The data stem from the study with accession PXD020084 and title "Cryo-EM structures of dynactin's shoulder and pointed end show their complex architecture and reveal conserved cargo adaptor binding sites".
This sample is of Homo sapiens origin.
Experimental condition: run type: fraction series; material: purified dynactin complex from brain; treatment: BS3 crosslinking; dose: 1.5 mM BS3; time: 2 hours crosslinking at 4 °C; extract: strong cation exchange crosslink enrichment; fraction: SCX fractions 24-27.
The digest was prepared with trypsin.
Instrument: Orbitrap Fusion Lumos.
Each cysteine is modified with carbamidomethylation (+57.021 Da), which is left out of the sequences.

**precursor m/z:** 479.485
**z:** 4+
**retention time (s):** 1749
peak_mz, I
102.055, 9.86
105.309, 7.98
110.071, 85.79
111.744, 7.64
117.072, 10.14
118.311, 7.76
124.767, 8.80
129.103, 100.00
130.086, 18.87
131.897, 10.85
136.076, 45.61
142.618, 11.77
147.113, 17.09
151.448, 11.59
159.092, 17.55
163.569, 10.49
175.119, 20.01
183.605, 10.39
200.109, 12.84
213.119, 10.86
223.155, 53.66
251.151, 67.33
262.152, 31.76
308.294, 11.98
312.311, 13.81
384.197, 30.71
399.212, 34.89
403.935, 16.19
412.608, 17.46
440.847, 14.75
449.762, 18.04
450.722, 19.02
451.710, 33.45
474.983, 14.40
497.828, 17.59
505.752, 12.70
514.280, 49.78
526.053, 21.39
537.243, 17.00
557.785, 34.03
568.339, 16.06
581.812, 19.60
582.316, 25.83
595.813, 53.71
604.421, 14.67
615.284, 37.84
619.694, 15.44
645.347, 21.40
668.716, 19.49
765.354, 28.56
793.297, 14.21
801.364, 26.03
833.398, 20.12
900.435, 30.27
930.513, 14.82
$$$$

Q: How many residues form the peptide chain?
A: Residue count: 16.

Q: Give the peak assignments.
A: imm. E = 102.055, imm. H = 110.071, b2-18^2+ = 117.072, imm. W = 159.092, y1 = 175.119, y3^2+ = 200.109, a2 = 223.155, b2 = 251.151, y2 = 262.152, y9^3+ = 384.197, y3 = 399.212, y7^2+ = 450.722, b8^2+ = 451.710, precursor-18^4+ = 474.983, b5 = 537.243, b10^2+ = 557.785, y5 = 615.284, b7 = 765.354, y6 = 801.364, y7 = 900.435

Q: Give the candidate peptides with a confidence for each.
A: HLGNDEVHIVWSEHSR
Estimated confidence: 99%

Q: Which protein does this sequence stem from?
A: Ral GTPase-activating protein subunit alpha-2 (RALGAPA2, Q2PPJ7), residues 1739 to 1754.